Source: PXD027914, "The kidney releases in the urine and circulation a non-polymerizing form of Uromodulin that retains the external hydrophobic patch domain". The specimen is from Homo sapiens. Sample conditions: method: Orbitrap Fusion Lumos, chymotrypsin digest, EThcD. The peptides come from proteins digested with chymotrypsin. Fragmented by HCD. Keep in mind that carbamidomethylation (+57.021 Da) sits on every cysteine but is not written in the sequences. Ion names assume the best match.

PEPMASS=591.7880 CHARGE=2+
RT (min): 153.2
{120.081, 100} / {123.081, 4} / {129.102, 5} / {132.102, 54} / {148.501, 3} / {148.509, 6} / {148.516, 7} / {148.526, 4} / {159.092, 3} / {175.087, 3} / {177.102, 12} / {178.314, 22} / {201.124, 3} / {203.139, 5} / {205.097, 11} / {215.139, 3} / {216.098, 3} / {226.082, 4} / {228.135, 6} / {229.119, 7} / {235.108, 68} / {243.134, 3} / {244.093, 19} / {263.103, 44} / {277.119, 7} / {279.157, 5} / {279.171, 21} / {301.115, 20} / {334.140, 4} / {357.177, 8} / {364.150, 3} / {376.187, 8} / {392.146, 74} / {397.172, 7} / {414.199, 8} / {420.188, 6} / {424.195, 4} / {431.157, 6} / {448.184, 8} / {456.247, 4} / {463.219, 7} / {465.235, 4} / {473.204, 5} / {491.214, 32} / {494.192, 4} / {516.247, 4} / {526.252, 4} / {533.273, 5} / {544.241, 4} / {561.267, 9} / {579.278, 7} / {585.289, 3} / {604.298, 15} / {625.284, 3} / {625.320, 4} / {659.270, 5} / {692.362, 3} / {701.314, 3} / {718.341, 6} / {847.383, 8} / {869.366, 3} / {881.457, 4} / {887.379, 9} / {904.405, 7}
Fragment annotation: 132.102 -> y1 +L; 279.171 -> y2 +F; 465.235 -> y4 +EG; 579.278 -> y5 +N; 692.362 -> y6 +L; 263.103 -> b2 +DF; 392.146 -> b3 +E; 491.214 -> b4 +V; 604.298 -> b5 +L; 718.341 -> b6 +N; 847.383 -> b7 +E; 904.405 -> b8 +G; 561.267 -> y5-H2O; 473.204 -> b4-H2O; 701.314 -> b6-NH3; 887.379 -> b8-NH3; 235.108 -> a2; 364.150 -> a3; 463.219 -> a4; 177.102 -> int GF-CO; 201.124 -> int EV-CO; 205.097 -> int GF; 216.098 -> int NE-CO; 226.082 -> int NE-H2O; 228.135 -> int LN; 229.119 -> int EV; 244.093 -> int NE; 277.119 -> int FE; 301.115 -> int NEG; 334.140 -> int EGF; 357.177 -> int LNE; 376.187 -> int FEV; 414.199 -> int LNEG; 448.184 -> int NEGF; 456.247 -> int EVLN; 120.081 -> immonium F
Potential peptides:
  DFEVLNEGFL	99%
Elemental formula: C55H79N11O18
Calculated mass: 1181.5605 Da
Error: +0.8 ppm
Bond coverage: 8 of 9
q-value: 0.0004
Organism: Homo sapiens
Measured neutral mass: 1181.561 Da
Order not shown by the fragments: D1-F2